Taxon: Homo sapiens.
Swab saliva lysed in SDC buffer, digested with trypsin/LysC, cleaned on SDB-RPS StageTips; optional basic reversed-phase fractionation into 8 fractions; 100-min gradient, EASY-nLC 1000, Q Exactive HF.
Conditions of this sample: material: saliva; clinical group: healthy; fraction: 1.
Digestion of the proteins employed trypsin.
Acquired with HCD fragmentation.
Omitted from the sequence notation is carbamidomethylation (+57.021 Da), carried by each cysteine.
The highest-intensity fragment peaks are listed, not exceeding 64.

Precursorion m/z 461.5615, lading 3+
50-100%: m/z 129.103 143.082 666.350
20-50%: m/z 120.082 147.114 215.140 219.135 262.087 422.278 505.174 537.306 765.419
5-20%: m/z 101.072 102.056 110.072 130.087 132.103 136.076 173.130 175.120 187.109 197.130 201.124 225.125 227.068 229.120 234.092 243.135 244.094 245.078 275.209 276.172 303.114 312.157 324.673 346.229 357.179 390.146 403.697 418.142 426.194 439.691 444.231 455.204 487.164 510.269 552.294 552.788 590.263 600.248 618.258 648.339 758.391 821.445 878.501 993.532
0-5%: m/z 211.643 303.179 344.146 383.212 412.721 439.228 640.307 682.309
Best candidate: [Carbamyl]-SMQDLVEDFKK (very high)
PTMs: carbamylation on the N-terminus
Chemical formula: C59H95N15O21S
Theoretical neutral mass: 1381.6548 Da
Precursor error: +5.7 ppm
Explained intensity: 63%
Protein match: Keratin, type II cytoskeletal 2 oral (KRT76, Q01546)
Protein positions: 261-271
Species: Homo sapiens
Measured neutral mass: 1381.663 Da
Peaks accounted for:
101.072  imm Q
102.056  imm E
120.082  imm F
129.103  y1-H2O
130.087  y1-NH3
147.114  y1
201.124  int(DL-CO)
211.643  y3²⁺
227.068  int(ED-H2O)
229.120  int(DL)
234.092  a2
244.094  int(QD)
245.078  int(ED)
262.087  b2
275.209  y2
276.172  int(FK)
324.673  y5-H2O²⁺
344.146  int(VED)
357.179  int(QDL)
383.212  y6²⁺
390.146  b3
422.278  y3
487.164  b4-H2O
505.174  b4
537.306  y4
552.294  y9-H2O²⁺
552.788  y9-NH3²⁺
590.263  a5
600.248  b5-H2O
618.258  b5
648.339  y5-H2O
666.350  y5
765.419  y6
878.501  y7
993.532  y8